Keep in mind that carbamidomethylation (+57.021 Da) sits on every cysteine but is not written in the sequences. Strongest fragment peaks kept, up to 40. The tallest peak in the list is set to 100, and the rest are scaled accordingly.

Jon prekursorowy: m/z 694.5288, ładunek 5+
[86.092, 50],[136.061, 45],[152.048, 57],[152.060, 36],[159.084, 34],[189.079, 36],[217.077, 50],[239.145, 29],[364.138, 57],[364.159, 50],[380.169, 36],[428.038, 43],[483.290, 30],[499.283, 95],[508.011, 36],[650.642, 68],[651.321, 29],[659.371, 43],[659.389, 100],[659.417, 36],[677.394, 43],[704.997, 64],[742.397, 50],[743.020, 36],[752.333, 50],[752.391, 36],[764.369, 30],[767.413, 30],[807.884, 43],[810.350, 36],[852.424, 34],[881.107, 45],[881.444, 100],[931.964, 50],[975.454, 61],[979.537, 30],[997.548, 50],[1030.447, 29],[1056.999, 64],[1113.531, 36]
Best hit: SEFMTMTSGTGLLYSTFSHYDDVRPGEVGQR
Posterior probability: 0.90
Chemical formula: C150H226N40O51S2; Monoisotopic mass: 3467.5762 Da; Matched intensity: 42%; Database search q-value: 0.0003; From protein: Large ribosomal subunit assembly factor BipA (bipA, P0A3B3); Species: Escherichia coli; Order taken from the database: S1-T7, S8-L12, S15-F17, H19-D22, V23-R24, P25-R31
Annotation: int MTM at 364.138, y(9)(2+) at 499.283, y(17)(3+) at 650.642, y(18)(3+) at 704.997, y(7) at 742.397, y(13)(2+) at 764.369, y(14)(2+) at 807.884, y(24)(3+) at 881.107, y(8)-NH3 at 881.444, y(17)(2+) at 975.454, y(9)-H2O at 979.537, y(9) at 997.548, y(18)(2+) at 1056.999, y(19)(2+) at 1113.531

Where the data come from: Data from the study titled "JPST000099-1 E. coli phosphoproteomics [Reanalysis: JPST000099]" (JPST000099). Sampled organism(s): Escherichia coli. Recorded for this sample: extract: phosphopeptide enrichment. Digestion: trypsin. Instrument | TripleTOF 5600.